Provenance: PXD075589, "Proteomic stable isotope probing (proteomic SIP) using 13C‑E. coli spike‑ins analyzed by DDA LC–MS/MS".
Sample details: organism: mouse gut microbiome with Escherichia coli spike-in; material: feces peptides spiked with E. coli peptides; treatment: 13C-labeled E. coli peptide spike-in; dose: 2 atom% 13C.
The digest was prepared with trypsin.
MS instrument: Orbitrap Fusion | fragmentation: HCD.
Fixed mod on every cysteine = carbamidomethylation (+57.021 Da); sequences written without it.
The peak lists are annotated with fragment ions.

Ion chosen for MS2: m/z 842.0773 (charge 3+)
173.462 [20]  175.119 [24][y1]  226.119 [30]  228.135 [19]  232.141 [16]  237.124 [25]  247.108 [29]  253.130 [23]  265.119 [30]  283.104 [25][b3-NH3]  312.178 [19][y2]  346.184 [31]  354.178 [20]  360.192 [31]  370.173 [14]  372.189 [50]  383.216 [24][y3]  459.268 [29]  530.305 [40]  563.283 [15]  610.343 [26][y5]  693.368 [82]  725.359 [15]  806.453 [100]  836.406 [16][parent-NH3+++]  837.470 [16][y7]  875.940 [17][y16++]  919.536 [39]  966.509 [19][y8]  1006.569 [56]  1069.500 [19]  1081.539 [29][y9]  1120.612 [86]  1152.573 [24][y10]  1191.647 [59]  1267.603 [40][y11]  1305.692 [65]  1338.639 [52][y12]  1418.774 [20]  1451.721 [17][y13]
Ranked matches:
1) QGNFNNVDALLADADENINLAHR	firm
Formula: C106H166N34O38; Monoisotopic mass: 2523.2102 Da; Precursor mass error: -0.1 ppm; Intensity explained: 27%; Cleavages seen: 12 of 22; Stretches of unproven order: Q1-V7, D8-L10, N17-I18, N19-L20